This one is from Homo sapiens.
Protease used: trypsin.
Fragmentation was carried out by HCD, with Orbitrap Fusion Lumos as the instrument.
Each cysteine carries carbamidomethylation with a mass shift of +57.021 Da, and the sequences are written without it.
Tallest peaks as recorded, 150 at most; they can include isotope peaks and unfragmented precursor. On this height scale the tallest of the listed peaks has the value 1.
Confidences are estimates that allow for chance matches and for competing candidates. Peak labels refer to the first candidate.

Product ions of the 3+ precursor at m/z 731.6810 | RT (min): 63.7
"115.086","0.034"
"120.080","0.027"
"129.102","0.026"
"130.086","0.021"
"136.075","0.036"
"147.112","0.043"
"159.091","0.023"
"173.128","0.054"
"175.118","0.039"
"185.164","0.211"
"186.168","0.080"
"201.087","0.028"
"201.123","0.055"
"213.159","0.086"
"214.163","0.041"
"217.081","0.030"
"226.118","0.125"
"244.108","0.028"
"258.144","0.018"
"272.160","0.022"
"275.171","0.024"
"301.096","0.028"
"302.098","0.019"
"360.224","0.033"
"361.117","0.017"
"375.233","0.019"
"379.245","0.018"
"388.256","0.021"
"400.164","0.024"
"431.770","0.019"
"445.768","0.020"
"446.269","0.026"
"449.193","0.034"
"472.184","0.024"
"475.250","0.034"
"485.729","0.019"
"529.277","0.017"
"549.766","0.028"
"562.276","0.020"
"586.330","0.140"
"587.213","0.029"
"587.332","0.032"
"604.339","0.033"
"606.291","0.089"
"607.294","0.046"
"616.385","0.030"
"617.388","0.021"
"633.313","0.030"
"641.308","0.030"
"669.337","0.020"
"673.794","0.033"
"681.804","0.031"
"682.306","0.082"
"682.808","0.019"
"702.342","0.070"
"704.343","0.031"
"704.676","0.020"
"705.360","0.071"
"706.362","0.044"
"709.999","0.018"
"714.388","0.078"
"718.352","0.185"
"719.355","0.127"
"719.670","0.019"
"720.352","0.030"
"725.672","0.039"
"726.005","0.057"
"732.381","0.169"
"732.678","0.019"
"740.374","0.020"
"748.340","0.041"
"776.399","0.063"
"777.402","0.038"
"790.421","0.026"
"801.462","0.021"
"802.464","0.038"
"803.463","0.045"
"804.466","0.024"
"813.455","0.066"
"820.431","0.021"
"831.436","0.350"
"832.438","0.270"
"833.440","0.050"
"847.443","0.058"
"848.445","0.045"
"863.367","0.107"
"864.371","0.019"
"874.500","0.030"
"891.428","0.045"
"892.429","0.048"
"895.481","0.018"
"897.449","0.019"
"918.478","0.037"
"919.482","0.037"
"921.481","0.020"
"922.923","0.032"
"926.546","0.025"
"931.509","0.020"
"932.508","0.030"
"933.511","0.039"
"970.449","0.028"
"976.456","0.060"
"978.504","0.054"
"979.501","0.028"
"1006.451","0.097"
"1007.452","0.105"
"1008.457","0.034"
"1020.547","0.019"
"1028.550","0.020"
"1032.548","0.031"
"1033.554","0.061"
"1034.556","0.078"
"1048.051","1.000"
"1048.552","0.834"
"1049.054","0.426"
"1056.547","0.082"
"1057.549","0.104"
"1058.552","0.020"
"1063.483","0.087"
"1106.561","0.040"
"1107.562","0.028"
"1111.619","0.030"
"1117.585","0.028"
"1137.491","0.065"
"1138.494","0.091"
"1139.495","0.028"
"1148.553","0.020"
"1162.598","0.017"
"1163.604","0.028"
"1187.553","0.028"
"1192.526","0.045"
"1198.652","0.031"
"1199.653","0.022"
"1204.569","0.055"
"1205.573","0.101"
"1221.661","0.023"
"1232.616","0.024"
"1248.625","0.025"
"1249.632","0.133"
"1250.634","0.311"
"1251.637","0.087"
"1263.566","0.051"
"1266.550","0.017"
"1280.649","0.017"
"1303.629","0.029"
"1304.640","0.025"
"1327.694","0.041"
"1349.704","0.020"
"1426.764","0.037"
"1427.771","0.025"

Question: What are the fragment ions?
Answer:
147.112  y1
360.224  y3
475.250  y4
606.291  y5
705.360  y6
776.399  y7
891.428  y8
1006.451  y9
1137.491  y10
681.804  y12++
718.352  b6
831.436  b7
1056.547  b9
129.102  y1-H2O
130.086  y1-NH3
1028.550  a9
725.672  p-H2O+++
726.005  p-NH3+++
302.098  int DDA
361.117  int MDN
472.184  int PQMD
587.213  int PQMDD
120.080  F immonium
607.294  y5 iso1
706.362  y6 iso1
719.355  b6 iso1
720.352  b6 iso2
777.402  y7 iso1
832.438  b7 iso1
833.440  b7 iso2
892.429  y8 iso1
1007.452  y9 iso1
1008.457  y9 iso2
1057.549  b9 iso1
1058.552  b9 iso2
1138.494  y10 iso1
1139.495  y10 iso2

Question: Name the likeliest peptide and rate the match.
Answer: VFRAEDLPQMDDAVMDNVK, 99%

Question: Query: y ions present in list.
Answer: y1, y3, y4, y5, y6, y7, y8, y9, y10 and y12.

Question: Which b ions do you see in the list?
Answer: b6, b7 and b9.

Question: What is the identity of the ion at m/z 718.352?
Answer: The annotation at m/z 718.352 is b6, which stands for the first 6 residues (VFRAED), charge 1+.